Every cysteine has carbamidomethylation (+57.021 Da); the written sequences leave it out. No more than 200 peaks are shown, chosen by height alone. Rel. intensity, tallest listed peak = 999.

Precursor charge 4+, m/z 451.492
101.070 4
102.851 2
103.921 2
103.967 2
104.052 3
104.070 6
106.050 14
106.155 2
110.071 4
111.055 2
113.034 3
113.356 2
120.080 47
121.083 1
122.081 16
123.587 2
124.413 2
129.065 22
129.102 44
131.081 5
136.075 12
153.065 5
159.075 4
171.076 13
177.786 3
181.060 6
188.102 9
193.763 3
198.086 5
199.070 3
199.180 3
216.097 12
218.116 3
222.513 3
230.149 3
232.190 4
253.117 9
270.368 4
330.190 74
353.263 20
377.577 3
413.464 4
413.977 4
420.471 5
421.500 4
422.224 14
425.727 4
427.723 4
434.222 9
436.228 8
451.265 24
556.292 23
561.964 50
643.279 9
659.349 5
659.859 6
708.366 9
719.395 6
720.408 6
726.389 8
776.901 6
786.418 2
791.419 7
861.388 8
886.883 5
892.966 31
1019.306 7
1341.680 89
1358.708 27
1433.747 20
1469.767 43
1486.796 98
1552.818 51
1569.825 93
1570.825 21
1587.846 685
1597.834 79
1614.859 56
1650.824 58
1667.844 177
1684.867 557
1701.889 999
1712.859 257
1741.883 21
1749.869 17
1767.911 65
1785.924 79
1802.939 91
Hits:
#1 TNTKGKRRGTRYMFS, 90%
Elemental formula: C76H127N27O22S | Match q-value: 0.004 | Protein: Large ribosomal subunit protein eL21 (RPL21, P46778) | Protein positions: 2-16 | Residues whose order the peaks leave open: G5-R8, G9-M13
Assigned peaks:
104.05: imm M
106.05: y1
120.08: imm F
121.08: imm F iso1
131.08: internal GT-CO
136.08: imm Y
159.08: internal GT
188.10: a2
198.09: b2-H2O
199.07: b2-NH3
216.10: b2
230.15: internal TK
253.12: y2
861.39: y7
1341.68: y11-NH3
1358.71: y11
1469.77: y12-NH3
1486.80: y12
1569.83: y13-H2O
1570.83: y13-H2O iso1
1587.85: y13
1684.87: y14-NH3
1701.89: y14
1802.94: prec

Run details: The study looks for mycobacterial peptides presented by HLA molecules on THP-1 macrophages infected with BCG, to find new tuberculosis vaccine antigens. HLA class I (W6/32) peptides were eluted from infected cells under several conditions (live or heat-killed BCG, with or without IFN-gamma plus anti-IL10, harvested at 1 or 7 days). Each sample was split into two HPLC fraction pools. Experimental condition: organism: Homo sapiens infected with Mycobacterium bovis BCG; strain: THP-1; material: macrophage-like cells (PMA-differentiated); treatment: infection with BCG-GFP; extract: HLA class I-bound peptides (W6/32 immunoprecipitation); fraction: pooled odd HPLC fractions. The peptides under study were measured in the absence of a protease digestion step. Mass spectrometer: Orbitrap Fusion Lumos.